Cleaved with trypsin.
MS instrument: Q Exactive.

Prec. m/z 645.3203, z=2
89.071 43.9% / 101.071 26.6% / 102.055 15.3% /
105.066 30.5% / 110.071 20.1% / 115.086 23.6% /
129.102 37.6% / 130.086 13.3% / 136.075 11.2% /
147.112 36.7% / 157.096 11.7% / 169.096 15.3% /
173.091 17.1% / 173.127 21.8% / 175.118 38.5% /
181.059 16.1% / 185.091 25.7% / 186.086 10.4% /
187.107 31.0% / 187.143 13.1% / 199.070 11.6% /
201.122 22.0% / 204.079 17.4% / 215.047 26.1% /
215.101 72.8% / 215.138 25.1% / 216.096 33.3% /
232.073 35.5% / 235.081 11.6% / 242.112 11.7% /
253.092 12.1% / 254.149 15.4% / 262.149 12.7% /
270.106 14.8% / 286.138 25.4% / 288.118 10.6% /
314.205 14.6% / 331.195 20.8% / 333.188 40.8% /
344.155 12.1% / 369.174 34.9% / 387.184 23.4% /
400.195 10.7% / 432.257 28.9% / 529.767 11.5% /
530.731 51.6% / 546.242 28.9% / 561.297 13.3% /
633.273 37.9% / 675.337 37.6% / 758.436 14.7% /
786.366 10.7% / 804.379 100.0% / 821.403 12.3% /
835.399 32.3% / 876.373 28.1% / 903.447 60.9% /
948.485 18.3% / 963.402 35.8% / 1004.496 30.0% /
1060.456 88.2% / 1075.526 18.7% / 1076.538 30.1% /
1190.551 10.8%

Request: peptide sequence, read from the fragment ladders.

The precursor's neutral mass is 1288.626 Da, given m/z 645.3203 and charge 2+.

y ions in order from the C-terminus, measured from water plus a proton (19.018):
y1 175.118: +156.100 = R
y2 262.149: +87.031 = S
y3 333.188: +71.039 = A
y4 432.257: +99.069 = V
y5 561.297: +129.040 = E
y6 675.337: +114.040 = N
y7 804.379: +129.042 = E
y8 903.447: +99.068 = V
y9 1004.496: +101.049 = T
y10 1075.526: +71.030 = A
y11 1190.551: +115.025 = D
From the final y ion to the full peptide (MH+): 99.08 = V

The b ions, taken from the N-terminus, build up from a proton (1.007):
b2 215.101: +214.094 = tentatively D + V, order unknown
b3 286.138: +71.037 = A
b4 387.184: +101.046 = T

VDATVENEVASR, calculated mass 1288.626 Da, is the peptide that was matched.

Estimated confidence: high, 99%
Peak identities: y1 = 175.118, y2 = 262.149, y3 = 333.188, y4 = 432.257, y5 = 561.297, y6 = 675.337, y7 = 804.379, y8 = 903.447, y9 = 1004.496, y10 = 1075.526, y11 = 1190.551, b2 = 215.101, b3 = 286.138, b4 = 387.184, y7-H2O = 786.366, b4-H2O = 369.174, a2 = 187.107, int DAT-H2O = 270.106, int DAT = 288.118, imm. E = 102.055